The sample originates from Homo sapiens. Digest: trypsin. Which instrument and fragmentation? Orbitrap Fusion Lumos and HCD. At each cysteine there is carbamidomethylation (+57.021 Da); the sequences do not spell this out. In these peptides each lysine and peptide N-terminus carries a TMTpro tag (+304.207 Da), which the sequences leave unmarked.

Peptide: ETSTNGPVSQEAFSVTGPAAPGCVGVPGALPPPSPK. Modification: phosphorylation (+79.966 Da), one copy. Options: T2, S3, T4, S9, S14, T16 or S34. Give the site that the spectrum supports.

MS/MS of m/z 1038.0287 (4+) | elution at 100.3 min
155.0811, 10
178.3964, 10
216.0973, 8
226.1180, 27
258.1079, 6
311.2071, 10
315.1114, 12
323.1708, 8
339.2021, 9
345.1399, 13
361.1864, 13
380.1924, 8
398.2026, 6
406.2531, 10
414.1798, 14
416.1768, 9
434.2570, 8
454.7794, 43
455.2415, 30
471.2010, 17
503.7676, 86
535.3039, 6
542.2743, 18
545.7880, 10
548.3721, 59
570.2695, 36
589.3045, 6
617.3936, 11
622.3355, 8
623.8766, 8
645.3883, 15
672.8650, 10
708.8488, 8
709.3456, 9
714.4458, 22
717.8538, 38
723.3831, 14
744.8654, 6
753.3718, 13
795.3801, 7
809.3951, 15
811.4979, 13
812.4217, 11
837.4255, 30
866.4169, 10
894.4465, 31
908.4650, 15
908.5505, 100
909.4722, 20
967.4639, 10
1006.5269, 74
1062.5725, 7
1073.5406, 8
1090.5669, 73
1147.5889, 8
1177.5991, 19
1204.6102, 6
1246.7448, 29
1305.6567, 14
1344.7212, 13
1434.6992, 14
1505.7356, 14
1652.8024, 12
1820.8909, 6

S34 fits y5++ at 455.2415, y6++ at 503.7676 and y6 at 1006.5269; the alternative, T16, fails to. Ion(s) y5++ at 455.2415, y6++ at 503.7676 and y6 at 1006.5269: match for S34, no match for S14. The signal assigned to y5++ at 455.2415, y6++ at 503.7676 and y6 at 1006.5269 is compatible with S34 and not with S9. Modification site S34, peptide ETSTNGPVSQEAFSVTGPAAPGCVGVPGALPPPS[Phospho]PK.

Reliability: very high
Fragment assignments: 548.3721 (y2 +PK) | 812.4217 (y4 +PS[Phospho]) | 909.4722 (y5 +P) | 455.2415 (y5++) | 1006.5269 (y6 +P) | 503.7676 (y6++) | 1344.7212 (y10) | 672.8650 (y10++) | 434.2570 (b1 +E) | 535.3039 (b2 +T) | 622.3355 (b3 +S) | 723.3831 (b4 +T) | 837.4255 (b5 +N) | 894.4465 (b6 +G) | 1090.5669 (b8 +PV) | 1177.5991 (b9 +S) | 1305.6567 (b10 +Q) | 1434.6992 (b11 +E) | 1505.7356 (b12 +A) | 1652.8024 (b13 +F) | 617.3936 (y3-H3PO4) | 714.4458 (y4-H3PO4) | 398.2026 (y4-NH3++) | 811.4979 (y5-H3PO4) | 406.2531 (y5-H3PO4++) | 908.5505 (y6-H3PO4) | 454.7794 (y6-H3PO4++) | 1246.7448 (y10-H3PO4) | 623.8766 (y10-H3PO4++) | 1147.5889 (y21-NH3++) | 1073.5406 (b8-NH3) | 1820.8909 (b15-H2O) | 1062.5725 (a8) | 155.0811 (int GP) | 216.0973 (int TN) | 226.1180 (int GPA) | 258.1079 (int QE) | 315.1114 (int PGC) | 339.2021 (int PGAL) | 345.1399 (int SQE) | 414.1798 (int PGCV) | 416.1768 (int SQEA) | 471.2010 (int PGCVG) | 570.2695 (int PGCVGV)